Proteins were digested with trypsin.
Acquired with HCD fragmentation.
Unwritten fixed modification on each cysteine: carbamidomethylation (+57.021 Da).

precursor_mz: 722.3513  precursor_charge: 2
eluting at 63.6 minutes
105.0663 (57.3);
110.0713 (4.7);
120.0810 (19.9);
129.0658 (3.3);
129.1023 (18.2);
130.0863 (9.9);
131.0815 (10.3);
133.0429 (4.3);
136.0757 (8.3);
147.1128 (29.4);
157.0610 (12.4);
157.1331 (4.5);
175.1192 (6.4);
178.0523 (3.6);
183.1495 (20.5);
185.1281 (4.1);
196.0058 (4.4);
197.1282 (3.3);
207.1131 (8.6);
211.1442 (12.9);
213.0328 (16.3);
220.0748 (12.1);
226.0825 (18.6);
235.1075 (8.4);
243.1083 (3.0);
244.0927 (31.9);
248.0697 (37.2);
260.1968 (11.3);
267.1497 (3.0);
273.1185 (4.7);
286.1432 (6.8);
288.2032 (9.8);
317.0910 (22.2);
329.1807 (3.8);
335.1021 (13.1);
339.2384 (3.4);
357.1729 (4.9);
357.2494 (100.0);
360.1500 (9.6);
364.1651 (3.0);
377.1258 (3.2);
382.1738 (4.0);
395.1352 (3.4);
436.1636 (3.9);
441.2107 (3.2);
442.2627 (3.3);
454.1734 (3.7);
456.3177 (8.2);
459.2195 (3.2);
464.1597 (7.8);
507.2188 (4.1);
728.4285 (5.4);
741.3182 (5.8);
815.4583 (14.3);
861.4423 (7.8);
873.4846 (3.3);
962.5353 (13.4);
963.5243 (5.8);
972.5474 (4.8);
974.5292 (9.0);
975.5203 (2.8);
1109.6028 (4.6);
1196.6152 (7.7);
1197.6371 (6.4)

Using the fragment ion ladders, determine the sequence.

Neutral precursor mass: 1442.688 Da, from m/z 722.3513 at charge 2+.

y series from the C-terminal end, starting value H2O + H+ (19.018):
y1 147.1128: +128.0950 = K
y2 260.1968: +113.0840 = L/I
y3 357.2494: +97.0526 = P
y4 456.3177: +99.0683 = V
y? 728.4285: +272.1108 = a gap, not read here
y? 815.4583: +87.0298 = S
y? 962.5353: +147.0770 = F
y? 1109.6028: +147.0675 = F
From: last y ion; to: whole peptide (MH+); difference: 334.09 = a gap, not read here

The b series goes from the N-terminus, and its starting value is a proton (1.007):
b2 248.0697: +247.0624 = perhaps C(+57.02) + S (order unknown)
b3 335.1021: +87.0324 = S

So far the sequence reads (247.0624 Da)SFFS(272.1108 Da)VPLK, with masses in place of the unread parts. Read L as L or I.

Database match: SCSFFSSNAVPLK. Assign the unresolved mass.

SC[Carbamidomethyl] weighs 247.063, for the gap of 247.0624.
SNA weighs 272.112, for the gap of 272.1108.
Its calculated mass is 1442.686 Da, and the precursor gives 1442.688.

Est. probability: 99%
What each peak is: {"357.25": "y3+", "248.07": "b2+", "147.11": "y1+", "317.09": "b3-H2O+", "183.15": "int. PL-CO", "120.08": "imm. F", "129.10": "y1-H2O+", "815.46": "y8+", "962.54": "y9+", "335.10": "b3+", "211.14": "int. PL", "220.07": "a2+", "260.20": "y2+", "130.09": "y1-NH3+", "360.15": "int. SSNA", "207.11": "int. SF-CO", "235.11": "int. SF", "456.32": "y4+", "464.16": "b4-H2O+", "728.43": "y7+", "273.12": "int. SNA", "1109.60": "y10+", "133.04": "imm. C(cam)", "382.17": "int. SFF", "395.14": "int. CSF", "339.24": "y3-H2O+", "197.13": "int. VP", "377.13": "int. CSF-H2O", "364.17": "int. SFF-H2O"}